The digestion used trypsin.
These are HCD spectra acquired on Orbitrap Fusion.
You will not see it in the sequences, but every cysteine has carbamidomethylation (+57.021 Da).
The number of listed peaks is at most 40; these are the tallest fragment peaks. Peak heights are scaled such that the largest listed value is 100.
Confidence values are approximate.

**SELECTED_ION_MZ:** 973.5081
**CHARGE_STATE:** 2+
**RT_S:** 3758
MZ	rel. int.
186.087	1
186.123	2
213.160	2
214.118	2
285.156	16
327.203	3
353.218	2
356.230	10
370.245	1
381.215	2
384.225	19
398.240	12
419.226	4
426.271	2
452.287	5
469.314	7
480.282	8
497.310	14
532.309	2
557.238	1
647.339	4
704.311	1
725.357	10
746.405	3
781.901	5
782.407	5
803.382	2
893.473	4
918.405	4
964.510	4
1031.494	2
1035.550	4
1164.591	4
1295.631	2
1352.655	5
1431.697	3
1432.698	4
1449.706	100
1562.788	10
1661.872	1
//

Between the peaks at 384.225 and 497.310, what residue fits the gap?
The residue mass of leucine or isoleucine (L/I) is 113.084, which matches the gap of 113.085.

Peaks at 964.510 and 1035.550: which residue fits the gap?
The observed gap, 71.040, agrees with the residue mass of alanine (A), 71.037.

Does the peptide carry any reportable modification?
The answer is no.

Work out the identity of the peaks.
y(4) = 419.226 | y(5) +I = 532.309 | y(6) +D = 647.339 | y(7) +V = 746.405 | y(8) +F = 893.473 | y(9) +A = 964.510 | y(10) +A = 1035.550 | y(11) +E = 1164.591 | y(12) +M = 1295.631 | y(13) +G = 1352.655 | y(14) +P = 1449.706 | y(14)++ = 725.357 | y(15) +L = 1562.788 | y(15)++ = 781.901 | y(16) +V = 1661.872 | b(3) +VAN = 285.156 | b(4) +V = 384.225 | b(5) +L = 497.310 | y(14)-H2O = 1431.697 | b(5)-NH3 = 480.282 | a(4) = 356.230 | a(5) = 469.314 | internal AN = 186.087 | internal NV-CO = 186.123 | internal VL = 213.160 | internal NV = 214.118 | internal NVL = 327.203 | internal ANVL = 398.240 | internal PGMEAA = 557.238 | y(15)++ iso1 = 782.407 | y(14)-H2O iso1 = 1432.698

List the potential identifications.
- VANVLPGMEAAFVDIGTNK	firm, 99%